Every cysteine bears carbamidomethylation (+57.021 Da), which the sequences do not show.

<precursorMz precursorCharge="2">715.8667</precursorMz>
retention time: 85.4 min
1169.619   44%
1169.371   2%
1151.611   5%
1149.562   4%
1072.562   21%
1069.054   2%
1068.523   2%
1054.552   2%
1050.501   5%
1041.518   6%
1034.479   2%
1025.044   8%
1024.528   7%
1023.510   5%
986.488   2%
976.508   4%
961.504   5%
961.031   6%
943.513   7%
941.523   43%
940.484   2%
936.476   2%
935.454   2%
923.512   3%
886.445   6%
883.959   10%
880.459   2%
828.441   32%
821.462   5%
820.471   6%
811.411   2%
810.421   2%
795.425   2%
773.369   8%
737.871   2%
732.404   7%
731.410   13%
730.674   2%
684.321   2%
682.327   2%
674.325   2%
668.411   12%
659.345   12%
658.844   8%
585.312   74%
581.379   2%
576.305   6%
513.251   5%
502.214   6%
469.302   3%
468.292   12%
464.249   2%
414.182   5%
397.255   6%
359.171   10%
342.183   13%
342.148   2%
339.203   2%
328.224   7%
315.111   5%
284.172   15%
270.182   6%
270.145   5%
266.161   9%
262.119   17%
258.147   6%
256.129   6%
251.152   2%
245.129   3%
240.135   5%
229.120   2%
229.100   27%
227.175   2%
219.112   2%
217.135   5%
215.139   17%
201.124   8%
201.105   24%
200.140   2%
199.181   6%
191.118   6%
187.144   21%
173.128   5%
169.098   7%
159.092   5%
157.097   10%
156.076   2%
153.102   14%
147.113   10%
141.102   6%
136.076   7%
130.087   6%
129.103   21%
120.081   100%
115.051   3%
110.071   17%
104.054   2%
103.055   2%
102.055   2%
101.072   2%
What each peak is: y1 +K 147.113, y2 +H 284.172, y3 +L 397.255, y4 +A 468.292, y5 +L 581.379, y6 +S 668.411, y7 +C 828.441, y8 +L 941.523, y9 +M 1072.562, y10 +P 1169.619, y10 2+ 585.312, y11 2+ +F 658.844, b1 +[Carbamyl]-A 115.051, b2 +F 262.119, b3 +P 359.171, b9 1034.479, y1-H2O 129.103, y1-NH3 130.087, y2-H2O 266.161, y7-H2O 810.421, y7-NH3 811.411, y8-H2O 923.512, y9-H2O 1054.552, y10-H2O 1151.611, y10-H2O 2+ 576.305, SL-CO internal 173.128, PM-CO internal 201.105, SL internal 201.124, FP-CO internal 217.135, PM internal 229.100, FP internal 245.129, LH internal 251.152, PML internal 342.183, PMLC internal 502.214, imm(M) 104.054, imm(H) 110.071, imm(F) 120.081, y11 2+ M+1 659.345
Peptide: [Carbamyl]-AFPMLCSLALHK (99%)
Modifications: carbamylation on the N-terminus; Chemical formula: C64H103N17O16S2; Error: -1.5 ppm; Taxon: Homo sapiens

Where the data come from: Sample source (organism): Homo sapiens. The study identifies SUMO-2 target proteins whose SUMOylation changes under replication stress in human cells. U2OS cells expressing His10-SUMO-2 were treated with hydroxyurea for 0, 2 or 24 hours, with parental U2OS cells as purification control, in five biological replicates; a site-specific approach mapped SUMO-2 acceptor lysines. Digest: trypsin. Peptides were fragmented with HCD.